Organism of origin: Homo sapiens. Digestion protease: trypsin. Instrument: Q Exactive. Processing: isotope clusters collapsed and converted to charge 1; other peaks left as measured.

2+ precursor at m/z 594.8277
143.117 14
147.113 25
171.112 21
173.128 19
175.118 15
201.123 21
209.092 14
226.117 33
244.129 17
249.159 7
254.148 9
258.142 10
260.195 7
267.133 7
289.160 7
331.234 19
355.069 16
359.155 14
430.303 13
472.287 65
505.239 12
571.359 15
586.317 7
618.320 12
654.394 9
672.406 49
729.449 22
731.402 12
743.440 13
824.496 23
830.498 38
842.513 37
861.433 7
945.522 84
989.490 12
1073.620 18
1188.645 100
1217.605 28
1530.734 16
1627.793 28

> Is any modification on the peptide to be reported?
No, there is none to report.

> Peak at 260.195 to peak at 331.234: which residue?
They sit 71.039 apart, and that matches alanine (A) (residue mass 71.037).

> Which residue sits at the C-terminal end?
K (lysine).

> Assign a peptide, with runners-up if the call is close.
{"DKDTGELVALK": "99%"}

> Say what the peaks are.
ion	m/z
y1	147.11
y2	260.20
y3	331.23
y4	430.30
y7	729.45
y8	830.50
y9	945.52
y10	1073.62
b2	244.13
b3	359.16
b2-H2O	226.12
parent-NH3 2+	586.32
parent	1188.65

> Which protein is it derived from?
Cyclin-dependent kinase 12 (CDK12, Q9NYV4), residues 746 to 756.

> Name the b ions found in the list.
b2 and b3.

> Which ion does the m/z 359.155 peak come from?
The peak at m/z 359.155 belongs to b3, i.e. the first 3 residues (DKD), charge 1+.

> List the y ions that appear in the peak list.
y1, y2, y3, y4, y7, y8, y9 and y10.